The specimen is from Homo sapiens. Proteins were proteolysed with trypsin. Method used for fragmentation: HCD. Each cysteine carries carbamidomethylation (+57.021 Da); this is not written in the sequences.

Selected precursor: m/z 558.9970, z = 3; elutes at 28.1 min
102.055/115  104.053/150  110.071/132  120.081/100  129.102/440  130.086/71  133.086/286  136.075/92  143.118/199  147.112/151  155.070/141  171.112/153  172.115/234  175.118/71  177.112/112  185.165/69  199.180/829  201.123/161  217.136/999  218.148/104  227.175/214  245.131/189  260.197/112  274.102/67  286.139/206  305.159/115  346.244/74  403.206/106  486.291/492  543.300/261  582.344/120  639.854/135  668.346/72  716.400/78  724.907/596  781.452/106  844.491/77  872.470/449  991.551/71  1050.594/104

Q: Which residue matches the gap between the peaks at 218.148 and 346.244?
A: With a residue mass of 128.095, lysine (K) matches the gap of 128.096.

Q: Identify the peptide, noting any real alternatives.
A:
#1 IIGIDINSEKFVKAK	near certain, 99%

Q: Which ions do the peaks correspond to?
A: y1 at 147.112; y2 at 218.148; y3 at 346.244; y9 at 1050.594; y10^2+ at 582.344; y11^2+ at 639.854; y13^2+ at 724.907; y14^2+ at 781.452; b2 at 227.175; y1-H2O at 129.102; y1-NH3 at 130.086; y2-NH3 at 201.123; y13-NH3^2+ at 716.400; a2 at 199.180; int(GID) at 286.139; immonium E at 102.055; immonium F at 120.081